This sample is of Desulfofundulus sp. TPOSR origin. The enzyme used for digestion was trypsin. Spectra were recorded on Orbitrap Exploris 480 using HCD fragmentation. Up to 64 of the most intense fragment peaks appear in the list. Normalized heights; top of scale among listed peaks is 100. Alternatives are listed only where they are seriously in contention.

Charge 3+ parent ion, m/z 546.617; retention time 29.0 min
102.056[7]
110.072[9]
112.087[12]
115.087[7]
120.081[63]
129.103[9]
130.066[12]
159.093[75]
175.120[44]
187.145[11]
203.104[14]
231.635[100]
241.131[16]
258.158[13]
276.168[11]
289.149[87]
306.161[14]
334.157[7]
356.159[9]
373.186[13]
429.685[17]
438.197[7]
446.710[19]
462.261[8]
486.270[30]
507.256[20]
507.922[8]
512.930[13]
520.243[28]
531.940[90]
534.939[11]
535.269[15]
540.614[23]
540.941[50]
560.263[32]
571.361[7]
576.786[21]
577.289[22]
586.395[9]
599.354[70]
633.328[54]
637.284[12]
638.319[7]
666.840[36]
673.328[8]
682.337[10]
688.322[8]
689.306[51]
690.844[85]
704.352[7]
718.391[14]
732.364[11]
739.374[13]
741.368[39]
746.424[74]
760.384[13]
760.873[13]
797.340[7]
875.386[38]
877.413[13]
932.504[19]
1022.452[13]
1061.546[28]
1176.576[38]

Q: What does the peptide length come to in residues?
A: It contains 12 residues.

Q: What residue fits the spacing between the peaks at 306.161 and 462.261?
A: The residue mass of arginine (R) is 156.101, which matches the gap of 156.100.

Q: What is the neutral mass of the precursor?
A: 1636.829 Da, obtained as 3 × (m/z − 1.00728).

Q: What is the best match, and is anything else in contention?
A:
1) TRDLLFWEDRMR | 0.99

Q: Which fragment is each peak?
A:
102.06,immonium E
112.09,immonium R-NH3
120.08,immonium F
159.09,immonium W
175.12,y1
231.64,y3++
241.13,b2-NH3
258.16,b2
289.15,y4++
306.16,y2
334.16,internal FW
356.16,b3-NH3
373.19,b3
438.20,y6-NH3++
446.71,y6++
462.26,y3
486.27,b4
512.93,y11+++
520.24,y7++
540.61,prec-H2O+++
540.94,prec-NH3+++
560.26,y4-NH3
571.36,a5
576.79,y8++
577.29,y4
599.35,b5
633.33,y9++
666.84,b10++
682.34,y10-NH3++
688.32,y5-H2O
689.31,y5-NH3
690.84,y10++
732.36,b11++
746.42,b6
760.38,y11-NH3++
875.39,y6-NH3
932.50,b7
1022.45,y7-NH3
1061.55,b8
1176.58,b9